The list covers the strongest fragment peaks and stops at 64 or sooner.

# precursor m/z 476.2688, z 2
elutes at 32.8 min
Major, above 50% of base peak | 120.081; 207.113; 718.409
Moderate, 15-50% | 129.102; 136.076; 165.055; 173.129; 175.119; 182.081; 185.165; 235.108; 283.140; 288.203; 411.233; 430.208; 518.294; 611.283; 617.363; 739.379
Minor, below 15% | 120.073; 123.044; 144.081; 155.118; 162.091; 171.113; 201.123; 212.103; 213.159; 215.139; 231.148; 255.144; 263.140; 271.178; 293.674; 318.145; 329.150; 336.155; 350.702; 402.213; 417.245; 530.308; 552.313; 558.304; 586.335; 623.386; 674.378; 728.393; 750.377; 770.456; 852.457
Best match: VLKPGGAFY
How sure: 0.99
Mods: none
Formula: C47H70N10O11
Theoretical neutral mass: 950.5226 Da
Error: +0.5 ppm
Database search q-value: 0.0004
Neutral mass: 950.523 Da
Termini: one end was not made by the enzyme
Order not shown by the fragments: P4-A7
Fragment matches: 120.081: Imm-F, 136.076: Imm-Y, 182.081: y1, 185.165: a2, 212.103: int(PGG), 213.159: b2, 283.140: int(PGGA), 329.150: y2, 430.208: int(PGGAF), 611.283: y6, 623.386: b7, 739.379: y7, 770.456: b8, 852.457: y8

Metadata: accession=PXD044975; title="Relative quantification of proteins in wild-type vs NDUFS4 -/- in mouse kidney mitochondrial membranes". The sample analysed here came from Mus musculus. Conditions of this sample: material: kidney mitochondrial membranes; genotype: Ndufs4 knockout (-/-); health: Leigh syndrome model; time: age 4-5 weeks. The protease here was trypsin. Note that the data were acquired on Q Exactive HF with HCD fragmentation.